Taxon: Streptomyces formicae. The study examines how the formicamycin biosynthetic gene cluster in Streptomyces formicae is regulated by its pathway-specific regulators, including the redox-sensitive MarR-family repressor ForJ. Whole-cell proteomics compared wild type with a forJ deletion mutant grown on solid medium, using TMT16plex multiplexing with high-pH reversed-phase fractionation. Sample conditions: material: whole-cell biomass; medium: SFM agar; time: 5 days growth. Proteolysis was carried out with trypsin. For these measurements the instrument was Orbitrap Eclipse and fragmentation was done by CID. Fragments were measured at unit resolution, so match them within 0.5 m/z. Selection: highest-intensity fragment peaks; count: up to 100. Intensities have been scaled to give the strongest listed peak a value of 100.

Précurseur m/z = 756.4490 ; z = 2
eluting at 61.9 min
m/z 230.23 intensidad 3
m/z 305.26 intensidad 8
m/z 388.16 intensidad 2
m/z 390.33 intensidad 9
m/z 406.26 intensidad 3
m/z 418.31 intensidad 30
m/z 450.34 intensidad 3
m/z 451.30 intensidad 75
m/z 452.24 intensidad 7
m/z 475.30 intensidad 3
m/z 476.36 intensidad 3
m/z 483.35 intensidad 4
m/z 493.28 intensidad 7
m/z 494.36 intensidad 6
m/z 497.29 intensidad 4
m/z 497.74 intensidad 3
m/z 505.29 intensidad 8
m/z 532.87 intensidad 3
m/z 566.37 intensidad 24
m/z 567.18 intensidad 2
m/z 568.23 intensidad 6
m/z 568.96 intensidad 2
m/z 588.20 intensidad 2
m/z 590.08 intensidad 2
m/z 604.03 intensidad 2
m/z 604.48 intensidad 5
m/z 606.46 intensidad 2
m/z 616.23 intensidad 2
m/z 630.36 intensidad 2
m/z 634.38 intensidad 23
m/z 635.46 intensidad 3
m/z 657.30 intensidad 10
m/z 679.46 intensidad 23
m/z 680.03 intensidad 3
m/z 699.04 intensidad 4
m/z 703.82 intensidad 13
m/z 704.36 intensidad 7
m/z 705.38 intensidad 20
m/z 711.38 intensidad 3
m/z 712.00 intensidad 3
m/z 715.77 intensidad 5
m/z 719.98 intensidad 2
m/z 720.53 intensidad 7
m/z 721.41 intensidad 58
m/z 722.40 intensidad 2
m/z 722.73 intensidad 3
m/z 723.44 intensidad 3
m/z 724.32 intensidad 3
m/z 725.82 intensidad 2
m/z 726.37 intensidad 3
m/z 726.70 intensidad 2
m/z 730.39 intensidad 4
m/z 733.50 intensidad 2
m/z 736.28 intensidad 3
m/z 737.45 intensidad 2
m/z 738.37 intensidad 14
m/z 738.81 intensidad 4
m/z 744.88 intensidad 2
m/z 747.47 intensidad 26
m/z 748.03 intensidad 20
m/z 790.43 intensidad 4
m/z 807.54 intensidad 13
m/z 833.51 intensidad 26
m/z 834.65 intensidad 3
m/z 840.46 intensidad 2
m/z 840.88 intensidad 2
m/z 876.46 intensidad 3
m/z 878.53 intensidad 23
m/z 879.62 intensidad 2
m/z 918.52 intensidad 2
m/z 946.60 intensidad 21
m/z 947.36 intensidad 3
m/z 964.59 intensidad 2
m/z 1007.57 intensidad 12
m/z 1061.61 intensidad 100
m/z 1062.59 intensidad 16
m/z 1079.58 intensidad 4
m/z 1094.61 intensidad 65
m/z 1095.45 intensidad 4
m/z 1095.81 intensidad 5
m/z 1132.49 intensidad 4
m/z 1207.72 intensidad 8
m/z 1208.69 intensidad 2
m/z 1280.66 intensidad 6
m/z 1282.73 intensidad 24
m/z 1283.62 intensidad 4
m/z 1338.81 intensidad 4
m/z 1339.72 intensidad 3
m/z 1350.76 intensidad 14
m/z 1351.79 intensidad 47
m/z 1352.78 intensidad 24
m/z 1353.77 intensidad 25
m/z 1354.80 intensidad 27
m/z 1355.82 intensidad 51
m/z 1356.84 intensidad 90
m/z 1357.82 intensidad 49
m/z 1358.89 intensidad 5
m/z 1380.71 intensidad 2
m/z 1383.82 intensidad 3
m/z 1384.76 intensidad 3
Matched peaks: y1 at 451.30, y2 at 566.37, y3 at 679.46, y4 at 807.54, y5 at 878.53, y6 at 1007.57, y7 at 1094.61, b1 at 418.31, b2 at 505.29, b3 at 634.38, b4 at 705.38, b5 at 833.51, b6 at 946.60, b7 at 1061.61, y4-NH3 at 790.43, a1 at 390.33, a3 at 606.46, a6 at 918.52, prec-H2O 2+ at 747.47, y1 M+1 at 452.24, y2 M+1 at 567.18, b3 M+1 at 635.46, b5 M+1 at 834.65, y5 M+1 at 879.62, b7 M+1 at 1062.59, y7 M+1 at 1095.45
Top hit: [TMTpro]-LSEAQLDK[TMTpro]
Match confidence: 0.99
Other possibilities: none
Modified residues: a TMTpro tag on the N-terminus and a TMTpro tag on K8 | Formula: C54[13C]14H116N12[15N]4O21 | Calculated monoisotopic mass: 1510.8852 Da | Precursor mass error: -1.2 ppm | Intensity explained: 45% | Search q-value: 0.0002 | From protein: Uncharacterized protein (KY5_3963c, A0A291QB99) | Taxon: Streptomyces formicae